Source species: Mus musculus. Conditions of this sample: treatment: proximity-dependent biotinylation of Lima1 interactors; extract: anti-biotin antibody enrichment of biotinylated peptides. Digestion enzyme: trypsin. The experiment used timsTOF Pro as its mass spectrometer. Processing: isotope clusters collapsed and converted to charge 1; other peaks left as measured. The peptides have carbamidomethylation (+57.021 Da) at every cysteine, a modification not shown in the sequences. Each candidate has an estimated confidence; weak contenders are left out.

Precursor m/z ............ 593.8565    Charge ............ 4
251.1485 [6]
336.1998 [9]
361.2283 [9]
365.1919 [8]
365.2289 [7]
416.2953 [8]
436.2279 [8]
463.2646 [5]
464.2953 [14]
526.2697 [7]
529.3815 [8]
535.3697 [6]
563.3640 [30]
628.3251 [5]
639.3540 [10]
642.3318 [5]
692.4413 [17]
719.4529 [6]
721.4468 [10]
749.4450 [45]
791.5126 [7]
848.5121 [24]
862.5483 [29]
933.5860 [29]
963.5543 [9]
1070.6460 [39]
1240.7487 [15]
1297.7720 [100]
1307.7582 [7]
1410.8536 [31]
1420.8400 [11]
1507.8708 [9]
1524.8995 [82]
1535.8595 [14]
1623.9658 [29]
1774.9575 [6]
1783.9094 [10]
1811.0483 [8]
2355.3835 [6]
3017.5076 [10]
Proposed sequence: KVHVVWVNIGGLHAAVYLLKR
Certainty: 0.99
Molecular formula: C113H182N32O24
Error: -1.5 ppm
Protein: tRNA (guanine(6)-N(2))-methyltransferase THUMP3 (Thumpd3, P97770)
Protein positions: 466-486
Taxon: Mus musculus
Precursor neutral mass: 2371.397 Da
Explained peaks:
251.1485 [6] "int. LH"
336.1998 [9] "int. VHV"
361.2283 [9] "unknown"
365.1919 [8] "int. GGLH"
365.2289 [7] "b3"
416.2953 [8] "y3"
436.2279 [8] "unknown"
463.2646 [5] "unknown"
464.2953 [14] "b4"
526.2697 [7] "unknown"
529.3815 [8] "y4"
535.3697 [6] "a5"
563.3640 [30] "b5"
628.3251 [5] "unknown"
639.3540 [10] "unknown"
642.3318 [5] "unknown"
692.4413 [17] "y5"
719.4529 [6] "unknown"
721.4468 [10] "a6"
749.4450 [45] "b6"
791.5126 [7] "y6"
848.5121 [24] "b7"
862.5483 [29] "y7"
933.5860 [29] "y8"
963.5543 [9] "unknown"
1070.6460 [39] "y9"
1240.7487 [15] "y11"
1297.7720 [100] "y12"
1307.7582 [7] "unknown"
1410.8536 [31] "y13"
1420.8400 [11] "unknown"
1507.8708 [9] "y14-NH3"
1524.8995 [82] "y14"
1535.8595 [14] "unknown"
1623.9658 [29] "y15"
1774.9575 [6] "unknown"
1783.9094 [10] "unknown"
1811.0483 [8] "unknown"
2355.3835 [6] "unknown"
3017.5076 [10] "unknown"